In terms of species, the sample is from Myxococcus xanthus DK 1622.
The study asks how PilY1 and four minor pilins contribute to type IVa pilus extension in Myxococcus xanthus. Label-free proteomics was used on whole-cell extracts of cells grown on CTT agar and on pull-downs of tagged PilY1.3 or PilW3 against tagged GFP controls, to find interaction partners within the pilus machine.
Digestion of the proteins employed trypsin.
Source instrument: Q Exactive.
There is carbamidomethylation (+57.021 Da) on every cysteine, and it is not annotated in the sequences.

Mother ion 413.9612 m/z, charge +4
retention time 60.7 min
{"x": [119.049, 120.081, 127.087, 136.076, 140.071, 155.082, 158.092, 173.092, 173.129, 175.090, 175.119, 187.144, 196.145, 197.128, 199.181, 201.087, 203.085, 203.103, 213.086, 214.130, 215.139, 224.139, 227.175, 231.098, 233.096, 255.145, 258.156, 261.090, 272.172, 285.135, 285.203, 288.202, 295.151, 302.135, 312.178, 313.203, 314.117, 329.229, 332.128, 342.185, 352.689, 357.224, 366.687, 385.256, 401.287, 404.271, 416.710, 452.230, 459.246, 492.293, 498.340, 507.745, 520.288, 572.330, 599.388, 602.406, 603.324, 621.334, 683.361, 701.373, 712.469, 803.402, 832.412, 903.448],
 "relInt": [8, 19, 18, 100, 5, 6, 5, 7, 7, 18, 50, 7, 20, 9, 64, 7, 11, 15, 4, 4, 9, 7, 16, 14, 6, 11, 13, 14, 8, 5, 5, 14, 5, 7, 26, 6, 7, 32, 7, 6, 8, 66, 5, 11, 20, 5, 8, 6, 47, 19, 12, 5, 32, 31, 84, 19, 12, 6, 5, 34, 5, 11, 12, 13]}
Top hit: RTVYTEAMEIFHR - 99%
PTMs: none
Calculated mass: 1651.8141 Da
Precursor error: +1.0 ppm
Explained intensity: 64%
Backbone bonds with an ion: 11 of 12
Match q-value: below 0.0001
Protein's organism: Myxococcus xanthus
Observed mass: 1651.816 Da
Ions assigned:
F immonium 120.081
Y immonium 136.076
y1-NH3+ 158.092
int. EA-CO 173.092
int. AM-CO 175.090
y1+ 175.119
int. EA 201.087
int. AM 203.085
int. TE-CO 203.103
int. TE-H2O 213.086
int. TE 231.098
int. ME-CO 233.096
b2+ 258.156
int. ME 261.090
int. FH 285.135
y2-NH3+ 295.151
int. TEA 302.135
y2+ 312.178
int. EAM-H2O 314.117
a3+ 329.229
int. EAM 332.128
y5-H2O++ 342.185
b3+ 357.224
b6-H2O++ 366.687
y6++ 416.710
y7++ 452.230
y3+ 459.246
a4+ 492.293
y8-H2O++ 507.745
b4+ 520.288
y4+ 572.330
b5-H2O+ 603.324
b5+ 621.334
y5-H2O+ 683.361
y5+ 701.373
b7-H2O+ 803.402
y6+ 832.412
y7+ 903.448
Likely also present: LITLLPR (2+), giving b2+ 227.175, y2+ 272.172, y3+ 385.256, y4+ 498.340, y5+ 599.388, y6+ 712.469